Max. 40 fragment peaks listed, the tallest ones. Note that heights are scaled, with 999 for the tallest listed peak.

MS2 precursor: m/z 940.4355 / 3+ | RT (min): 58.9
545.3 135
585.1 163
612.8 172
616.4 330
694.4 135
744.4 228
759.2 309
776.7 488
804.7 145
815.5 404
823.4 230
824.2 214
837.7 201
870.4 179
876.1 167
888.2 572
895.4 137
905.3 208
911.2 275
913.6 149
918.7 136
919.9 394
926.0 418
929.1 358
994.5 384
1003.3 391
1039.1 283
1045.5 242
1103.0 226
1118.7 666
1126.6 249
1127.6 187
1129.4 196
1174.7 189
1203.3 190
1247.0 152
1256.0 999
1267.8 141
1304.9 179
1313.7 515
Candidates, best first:
1. (cam)-HDC(cam)DLLREQYEEETEAKAELQR (0.25)
2. H(cam)DC(cam)DLLREQYEEETEAKAELQR (0.20)
3. HD(cam)C(cam)DLLREQYEEETEAKAELQR (0.15)
4. HDC(cam)D(cam)LLREQYEEETEAKAELQR (0.05)
The site of the modification is ambiguous.
Precursor neutral mass: 2818.285 Da
Matched peaks for the leading candidate:
545.3,y4
616.4,y5
744.4,y6
815.5,y7
1045.5,y9
1174.7,y10
1256.0,y20++
837.7,y20+++
876.1,y21+++
585.1,b4
694.4,b10++
823.4,b12++
888.2,b13++
1003.3,b15++
1103.0,b17++
759.2,b11++ or b18+++

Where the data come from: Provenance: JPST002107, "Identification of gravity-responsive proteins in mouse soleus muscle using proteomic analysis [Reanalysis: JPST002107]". The sample originates from Mus musculus. Proteomic study of mouse soleus muscle under altered gravity (spaceflight, hypergravity and hindlimb unloading) to find gravity-responsive proteins linked to muscle and bone loss. Muscles from male C57BL/6J mice were analysed against matched controls, and soluble and insoluble protein fractions appear to have been measured separately. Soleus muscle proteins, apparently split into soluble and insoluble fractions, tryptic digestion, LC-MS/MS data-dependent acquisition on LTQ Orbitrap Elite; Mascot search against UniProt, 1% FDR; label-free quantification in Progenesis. Experimental condition: strain: C57BL/6J; material: soleus muscle; treatment: hindlimb unloading. The digesting enzyme was trypsin. Tandem mass spectra were obtained on LTQ Orbitrap Elite. MS2 resolution: low (0.5 m/z tolerance).